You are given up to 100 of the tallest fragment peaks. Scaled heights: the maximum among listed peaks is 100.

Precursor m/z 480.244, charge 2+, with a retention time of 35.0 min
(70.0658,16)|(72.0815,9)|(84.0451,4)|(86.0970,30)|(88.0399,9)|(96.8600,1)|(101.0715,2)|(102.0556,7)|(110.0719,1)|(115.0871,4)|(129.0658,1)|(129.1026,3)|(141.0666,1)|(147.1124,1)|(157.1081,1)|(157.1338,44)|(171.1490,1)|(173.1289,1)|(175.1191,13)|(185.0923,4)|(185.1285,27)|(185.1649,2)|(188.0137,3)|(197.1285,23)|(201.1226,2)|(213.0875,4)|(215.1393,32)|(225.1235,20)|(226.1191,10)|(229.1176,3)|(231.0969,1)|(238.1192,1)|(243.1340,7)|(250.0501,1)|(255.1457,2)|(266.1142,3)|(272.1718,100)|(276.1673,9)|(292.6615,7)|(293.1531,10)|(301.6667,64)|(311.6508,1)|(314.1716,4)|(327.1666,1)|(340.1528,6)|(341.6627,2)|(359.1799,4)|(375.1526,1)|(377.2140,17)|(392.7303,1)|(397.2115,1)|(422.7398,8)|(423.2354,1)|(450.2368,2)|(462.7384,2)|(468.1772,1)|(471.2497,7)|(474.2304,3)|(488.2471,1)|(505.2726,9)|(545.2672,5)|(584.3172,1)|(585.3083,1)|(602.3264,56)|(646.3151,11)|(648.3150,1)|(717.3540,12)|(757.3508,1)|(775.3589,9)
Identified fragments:
y1 +R	175.12
y2 +P	272.17
y4 +SD	474.23
y5 +A	545.27
y6 +T	646.32
y7 +E	775.36
b2 +AL	185.13
b3 +E	314.17
y1-H2O	157.11
y2-NH3	255.15
y7-H2O	757.35
b4-H2O	397.21
a2	157.13
int DP-CO	185.09
int DP	213.09
int ET	231.10
int TASD	375.15
immonium P	70.07
immonium E-H2O	84.05
immonium L/I	86.10
immonium D	88.04
immonium E	102.06
Top hit: ALETASDPR - good, 95%
Chemical formula: C39H66N12O16 | Backbone bonds with an ion: 6 of 8 | Organism: Pseudomonas aeruginosa | Observed mass: 958.473 Da
Likely also present: ELDPQTTR, 2+, precursor 480.24. Ions: b2 243.13, y2 276.17, y3 377.21, y4 505.27, y5 602.33, y6 717.35

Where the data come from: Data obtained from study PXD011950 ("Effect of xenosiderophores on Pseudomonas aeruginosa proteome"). Origin (species): Pseudomonas aeruginosa PAO1. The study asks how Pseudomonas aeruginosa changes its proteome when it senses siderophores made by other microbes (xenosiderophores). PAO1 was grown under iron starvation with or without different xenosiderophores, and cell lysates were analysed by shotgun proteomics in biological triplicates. Experimental condition: strain: PAO1; material: cell lysate; medium: iron-starvation medium. The peptides result from digestion with trypsin. The data come from Q Exactive.